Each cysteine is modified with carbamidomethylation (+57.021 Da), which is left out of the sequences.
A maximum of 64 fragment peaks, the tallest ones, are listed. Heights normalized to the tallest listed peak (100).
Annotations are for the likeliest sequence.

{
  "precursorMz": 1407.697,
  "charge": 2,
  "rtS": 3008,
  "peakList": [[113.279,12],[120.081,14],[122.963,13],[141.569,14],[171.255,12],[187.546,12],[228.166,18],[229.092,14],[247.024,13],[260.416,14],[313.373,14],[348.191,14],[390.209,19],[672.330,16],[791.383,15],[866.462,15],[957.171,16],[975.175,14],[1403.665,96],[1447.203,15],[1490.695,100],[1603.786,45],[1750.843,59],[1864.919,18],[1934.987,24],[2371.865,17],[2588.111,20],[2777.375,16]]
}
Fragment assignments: 390.209: y4 | 791.383: y7 +SWQ | 1403.665: y13 | 1490.695: y14 +S | 1603.786: y15 +L | 1750.843: y16 +F | 1934.987: y18 +AL | 348.191: a3 | 229.092: internal-NN | 120.081: F immonium
Proposed peptide: IDFLNNYALFLSPSTQQASWQASGR
Est. probability: 0.90
Also possible: none
Theoretical neutral mass: 2813.3773 Da | Matched intensity: 60% | Cleavages seen: 7 of 24 | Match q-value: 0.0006 | Order taken from the database: I1-Y7, A8-L9, P13-A18, S19-Q21, A22-R25

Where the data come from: Digestion was done with trypsin. Spectra from Q Exactive.